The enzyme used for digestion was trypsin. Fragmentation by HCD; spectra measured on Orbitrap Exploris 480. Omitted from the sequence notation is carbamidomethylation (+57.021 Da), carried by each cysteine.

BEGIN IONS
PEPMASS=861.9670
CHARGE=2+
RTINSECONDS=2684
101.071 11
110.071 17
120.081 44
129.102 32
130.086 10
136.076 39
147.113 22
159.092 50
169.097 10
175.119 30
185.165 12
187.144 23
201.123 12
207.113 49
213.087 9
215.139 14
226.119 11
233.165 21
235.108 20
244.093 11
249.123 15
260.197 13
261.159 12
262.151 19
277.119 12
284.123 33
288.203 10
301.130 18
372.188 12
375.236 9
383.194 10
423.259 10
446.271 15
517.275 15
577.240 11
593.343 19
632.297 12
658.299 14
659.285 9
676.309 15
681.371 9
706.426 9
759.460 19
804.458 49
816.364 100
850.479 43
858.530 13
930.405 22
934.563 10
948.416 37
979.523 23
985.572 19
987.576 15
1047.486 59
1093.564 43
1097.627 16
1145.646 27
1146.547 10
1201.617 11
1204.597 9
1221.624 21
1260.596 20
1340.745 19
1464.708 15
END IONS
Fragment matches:
147.113 y(1)
260.197 y(2)
423.259 y(3)
934.563 y(8)
1097.627 y(9)
1340.745 y(11)
804.458 y(14)^2
213.087 b(2)
284.123 b(3)
383.194 b(4)
129.102 y(1)-H2O
130.086 y(1)-NH3
136.076 imm. Y
Rank 1: DPAVDKYSTPLLYLK
Est. probability: 0.99
Other contenders: none close
Mods: none
Theoretical neutral mass: 1721.9240 Da
Error: -2.6 ppm
Matched intensity: 20%
Bond coverage: 9 of 14
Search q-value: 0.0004
Observed mass: 1721.919 Da
Order not shown by the fragments: D5-K6, S8-L12